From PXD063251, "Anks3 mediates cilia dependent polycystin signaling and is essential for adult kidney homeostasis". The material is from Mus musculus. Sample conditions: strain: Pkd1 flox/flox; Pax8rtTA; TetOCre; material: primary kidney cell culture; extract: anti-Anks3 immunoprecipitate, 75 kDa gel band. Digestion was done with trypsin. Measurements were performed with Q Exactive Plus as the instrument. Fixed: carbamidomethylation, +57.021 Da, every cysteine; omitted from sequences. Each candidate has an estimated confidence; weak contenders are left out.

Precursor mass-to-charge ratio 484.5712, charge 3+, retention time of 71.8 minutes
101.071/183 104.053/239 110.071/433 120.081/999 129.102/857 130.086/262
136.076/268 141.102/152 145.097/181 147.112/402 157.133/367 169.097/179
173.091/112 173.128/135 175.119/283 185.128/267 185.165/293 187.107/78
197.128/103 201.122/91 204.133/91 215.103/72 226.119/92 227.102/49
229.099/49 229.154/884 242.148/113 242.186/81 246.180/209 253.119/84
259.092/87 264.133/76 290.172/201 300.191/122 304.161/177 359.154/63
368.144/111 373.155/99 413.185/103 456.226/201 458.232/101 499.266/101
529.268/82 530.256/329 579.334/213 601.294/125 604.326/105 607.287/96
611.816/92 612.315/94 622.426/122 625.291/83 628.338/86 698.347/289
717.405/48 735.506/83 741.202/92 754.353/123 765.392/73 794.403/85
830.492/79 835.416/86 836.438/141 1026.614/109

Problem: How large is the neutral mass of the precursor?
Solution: First m/z − 1.00728, then × 3: 1450.692 Da.

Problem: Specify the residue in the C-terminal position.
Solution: R (arginine).

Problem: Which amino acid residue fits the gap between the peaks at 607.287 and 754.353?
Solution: A residue mass of 147.068, that of phenylalanine (F), matches the observed gap of 147.066.

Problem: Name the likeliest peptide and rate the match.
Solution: {"KSYPMFPAPEER": 0.99}

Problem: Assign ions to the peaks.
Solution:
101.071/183 [n/a] 104.053/239 [Imm-M] 110.071/433 [n/a] 120.081/999 [Imm-F] 129.102/857 [n/a] 130.086/262 [n/a]
136.076/268 [Imm-Y] 141.102/152 [n/a] 145.097/181 [n/a] 147.112/402 [n/a] 157.133/367 [n/a] 169.097/179 [n/a]
173.091/112 [n/a] 173.128/135 [n/a] 175.119/283 [y1+] 185.128/267 [n/a] 185.165/293 [n/a] 187.107/78 [n/a]
197.128/103 [n/a] 201.122/91 [n/a] 204.133/91 [n/a] 215.103/72 [n/a] 226.119/92 [n/a] 227.102/49 [n/a]
229.099/49 [n/a] 229.154/884 [n/a] 242.148/113 [n/a] 242.186/81 [n/a] 246.180/209 [n/a] 253.119/84 [n/a]
259.092/87 [n/a] 264.133/76 [n/a] 290.172/201 [n/a] 300.191/122 [n/a] 304.161/177 [y2+] 359.154/63 [n/a]
368.144/111 [n/a] 373.155/99 [n/a] 413.185/103 [n/a] 456.226/201 [n/a] 458.232/101 [n/a] 499.266/101 [n/a]
529.268/82 [n/a] 530.256/329 [y4+] 579.334/213 [n/a] 601.294/125 [y5+] 604.326/105 [n/a] 607.287/96 [b5+]
611.816/92 [n/a] 612.315/94 [n/a] 622.426/122 [n/a] 625.291/83 [n/a] 628.338/86 [n/a] 698.347/289 [y6+]
717.405/48 [n/a] 735.506/83 [n/a] 741.202/92 [n/a] 754.353/123 [b6+] 765.392/73 [n/a] 794.403/85 [n/a]
830.492/79 [n/a] 835.416/86 [n/a] 836.438/141 [n/a] 1026.614/109 [n/a]
Likely co-fragmented peptide: AIIKPVIIDKDVK, charge 3, m/z 484.64; its peaks: y1+ at 147.11, b2+ at 185.13, y2+ at 246.18, y5+ at 604.33, b6+ at 622.43, b7+ at 735.51, y7+ at 830.49, y9+ at 1026.61